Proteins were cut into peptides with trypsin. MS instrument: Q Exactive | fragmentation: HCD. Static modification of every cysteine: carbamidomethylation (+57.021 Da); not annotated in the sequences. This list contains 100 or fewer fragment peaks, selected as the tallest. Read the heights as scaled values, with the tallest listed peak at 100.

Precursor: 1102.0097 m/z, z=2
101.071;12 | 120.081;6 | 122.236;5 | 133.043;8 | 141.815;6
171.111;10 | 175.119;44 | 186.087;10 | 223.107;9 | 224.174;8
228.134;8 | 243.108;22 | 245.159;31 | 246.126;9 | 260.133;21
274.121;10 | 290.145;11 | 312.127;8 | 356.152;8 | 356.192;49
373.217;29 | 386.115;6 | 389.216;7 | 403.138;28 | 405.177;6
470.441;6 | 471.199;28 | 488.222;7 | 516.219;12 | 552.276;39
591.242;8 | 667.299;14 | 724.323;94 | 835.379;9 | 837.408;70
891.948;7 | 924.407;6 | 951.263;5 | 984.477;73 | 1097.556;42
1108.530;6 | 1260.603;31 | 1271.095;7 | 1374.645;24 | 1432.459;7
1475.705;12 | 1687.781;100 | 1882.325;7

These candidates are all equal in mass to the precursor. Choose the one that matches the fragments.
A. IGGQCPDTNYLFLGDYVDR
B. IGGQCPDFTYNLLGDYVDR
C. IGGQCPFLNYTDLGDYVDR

A (IGGQCPDTNYLFLGDYVDR).

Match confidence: confident
Fragment ions: y1 175.119, y2 290.145, y3 389.216, y4 552.276, y5 667.299, y6 724.323, y7 837.408, y8 984.477, y9 1097.556, y10 1260.603, y11 1374.645, y12 1475.705, y14 1687.781, y15++ 924.407, b2 171.111, b3 228.134, b4 356.192, b5 516.219, y14-H2O++ 835.379, int. GQ 186.087, int. GGQ 243.108, int. GGQC 403.138, int. PDTNY 591.242, immonium Q 101.071, immonium F 120.081, immonium C(cam) 133.043